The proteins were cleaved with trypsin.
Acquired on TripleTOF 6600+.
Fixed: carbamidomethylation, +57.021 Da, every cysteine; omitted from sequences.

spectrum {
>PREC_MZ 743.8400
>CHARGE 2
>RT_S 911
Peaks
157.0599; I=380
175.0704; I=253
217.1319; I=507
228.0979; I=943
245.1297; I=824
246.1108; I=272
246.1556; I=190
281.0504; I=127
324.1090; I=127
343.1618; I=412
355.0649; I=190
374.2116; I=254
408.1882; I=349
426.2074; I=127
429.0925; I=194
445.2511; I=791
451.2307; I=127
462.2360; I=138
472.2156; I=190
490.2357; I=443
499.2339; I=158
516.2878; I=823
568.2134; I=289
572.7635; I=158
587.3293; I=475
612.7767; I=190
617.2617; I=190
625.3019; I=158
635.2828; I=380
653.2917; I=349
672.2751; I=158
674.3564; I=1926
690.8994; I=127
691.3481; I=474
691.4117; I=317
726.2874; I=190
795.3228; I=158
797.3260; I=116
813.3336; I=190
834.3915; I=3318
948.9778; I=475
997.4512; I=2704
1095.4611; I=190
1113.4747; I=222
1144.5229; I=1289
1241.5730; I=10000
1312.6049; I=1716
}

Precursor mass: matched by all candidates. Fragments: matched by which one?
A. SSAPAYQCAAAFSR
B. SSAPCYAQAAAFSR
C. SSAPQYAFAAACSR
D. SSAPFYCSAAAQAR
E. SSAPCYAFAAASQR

Best fit: D
Match counts for b and y ions: 7 for A, 7 for B, 8 for C, 20 for D and 7 for E.

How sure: 0.99
Peak identities: b2-H2O 157.06, b2 175.07, int(PF-CO) 217.13, b3-H2O 228.10, int(PF) 245.13, b3 246.11, y2 246.16, b4 343.16, y3 374.21, int(PFY) 408.19, y4 445.25, a5 462.24, b5-H2O 472.22, b5 490.24, y9++ 499.23, y5 516.29, y10++ 572.76, y6 587.33, y11-NH3++ 612.78, a6 625.30, b6-H2O 635.28, b6 653.29, y7 674.36, int(PFYCSA) 726.29, b7-H2O 795.32, b7 813.33, y8 834.39, y9 997.45, b11-H2O 1095.46, b11 1113.47, y10 1144.52, y11 1241.57, y12 1312.60